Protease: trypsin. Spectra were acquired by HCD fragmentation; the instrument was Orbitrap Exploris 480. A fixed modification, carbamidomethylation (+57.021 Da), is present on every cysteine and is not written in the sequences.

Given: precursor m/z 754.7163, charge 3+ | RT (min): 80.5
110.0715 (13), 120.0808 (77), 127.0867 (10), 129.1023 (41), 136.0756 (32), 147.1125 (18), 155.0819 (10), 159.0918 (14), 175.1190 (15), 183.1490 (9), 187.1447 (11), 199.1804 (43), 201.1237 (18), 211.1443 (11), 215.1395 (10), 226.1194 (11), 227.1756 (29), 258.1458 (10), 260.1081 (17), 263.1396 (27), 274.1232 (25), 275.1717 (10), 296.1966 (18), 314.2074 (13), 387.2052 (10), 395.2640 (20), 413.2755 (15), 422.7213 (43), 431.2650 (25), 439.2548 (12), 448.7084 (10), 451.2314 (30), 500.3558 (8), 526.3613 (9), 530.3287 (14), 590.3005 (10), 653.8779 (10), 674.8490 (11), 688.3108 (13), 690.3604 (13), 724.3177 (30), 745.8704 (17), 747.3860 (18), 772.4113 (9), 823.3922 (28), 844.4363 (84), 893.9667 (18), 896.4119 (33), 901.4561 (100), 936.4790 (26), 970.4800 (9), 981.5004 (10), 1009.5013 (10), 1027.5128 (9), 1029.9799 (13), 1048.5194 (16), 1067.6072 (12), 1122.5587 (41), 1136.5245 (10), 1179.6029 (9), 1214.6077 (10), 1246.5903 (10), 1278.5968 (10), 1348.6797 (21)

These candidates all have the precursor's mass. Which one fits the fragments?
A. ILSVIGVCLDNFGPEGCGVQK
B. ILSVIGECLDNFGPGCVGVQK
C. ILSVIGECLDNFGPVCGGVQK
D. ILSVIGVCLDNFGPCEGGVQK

B, ILSVIGECLDNFGPGCVGVQK. How many b and y ions match? 7 for A, 16 for B, 14 for C and 7 for D.

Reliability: firm
Peak identities: immonium F = 120.0808, internal-GP-CO = 127.0867, y1-H2O = 129.1023, y1 = 147.1125, internal-GP = 155.0819, a2 = 199.1804, internal-LS = 201.1237, b2 = 227.1756, y2-NH3 = 258.1458, internal-CV = 260.1081, internal-CL = 274.1232, y2 = 275.1717, b3-H2O = 296.1966, b3 = 314.2074, b4-H2O = 395.2640, b4 = 413.2755, y8++ = 422.7213, y4 = 431.2650, y9++ = 451.2314, b5 = 526.3613, y5 = 530.3287, y6 = 690.3604, y7 = 747.3860, y8 = 844.4363, y9 = 901.4561, y10 = 1048.5194, b11 = 1214.6077